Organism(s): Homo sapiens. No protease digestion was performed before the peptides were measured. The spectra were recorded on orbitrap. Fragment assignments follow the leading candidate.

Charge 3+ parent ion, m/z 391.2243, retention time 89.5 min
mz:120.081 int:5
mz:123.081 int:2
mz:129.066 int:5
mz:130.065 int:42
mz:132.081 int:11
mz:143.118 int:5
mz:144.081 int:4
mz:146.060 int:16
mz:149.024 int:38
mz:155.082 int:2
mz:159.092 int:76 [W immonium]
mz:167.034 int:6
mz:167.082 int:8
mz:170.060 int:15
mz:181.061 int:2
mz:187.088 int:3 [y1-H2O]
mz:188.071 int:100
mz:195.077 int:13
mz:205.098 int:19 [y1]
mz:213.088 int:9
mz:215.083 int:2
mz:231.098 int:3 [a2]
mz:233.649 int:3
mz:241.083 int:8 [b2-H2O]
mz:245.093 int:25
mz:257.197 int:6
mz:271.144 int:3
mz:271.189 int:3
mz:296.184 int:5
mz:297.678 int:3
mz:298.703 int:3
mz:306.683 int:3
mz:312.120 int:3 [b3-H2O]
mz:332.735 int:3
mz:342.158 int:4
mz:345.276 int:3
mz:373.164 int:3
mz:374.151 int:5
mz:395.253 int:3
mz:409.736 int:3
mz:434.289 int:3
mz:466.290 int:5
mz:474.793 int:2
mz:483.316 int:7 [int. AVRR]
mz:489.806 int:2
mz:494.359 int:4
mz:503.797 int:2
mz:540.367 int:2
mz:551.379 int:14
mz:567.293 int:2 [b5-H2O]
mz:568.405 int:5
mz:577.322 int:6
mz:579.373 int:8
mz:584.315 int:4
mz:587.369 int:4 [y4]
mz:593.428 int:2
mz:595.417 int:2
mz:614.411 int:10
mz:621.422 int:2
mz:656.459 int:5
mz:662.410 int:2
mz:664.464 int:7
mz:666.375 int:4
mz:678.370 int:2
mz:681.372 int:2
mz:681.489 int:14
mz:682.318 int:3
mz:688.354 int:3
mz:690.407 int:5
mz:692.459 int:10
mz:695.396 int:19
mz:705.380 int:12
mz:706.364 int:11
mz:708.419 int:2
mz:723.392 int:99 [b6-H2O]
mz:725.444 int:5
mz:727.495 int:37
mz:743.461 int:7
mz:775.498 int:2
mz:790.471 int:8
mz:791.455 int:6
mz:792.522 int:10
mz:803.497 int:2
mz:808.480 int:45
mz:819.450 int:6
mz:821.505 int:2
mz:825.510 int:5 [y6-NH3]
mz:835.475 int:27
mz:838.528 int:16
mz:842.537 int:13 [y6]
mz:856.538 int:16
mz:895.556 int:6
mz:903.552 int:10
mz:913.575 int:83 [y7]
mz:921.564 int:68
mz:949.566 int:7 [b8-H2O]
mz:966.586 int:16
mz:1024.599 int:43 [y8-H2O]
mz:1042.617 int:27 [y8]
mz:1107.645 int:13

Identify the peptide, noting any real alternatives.
EEAVRRLIW
Estimated confidence: 0.99

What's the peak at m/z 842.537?
The ion observed at m/z 842.537 is y6. It represents the last 6 residues (VRRLIW), charge 1+.

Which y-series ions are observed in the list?
y1, y4, y6, y7 and y8.

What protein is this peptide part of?
Cathepsin S (CTSS, P25774), residues 44 to 52.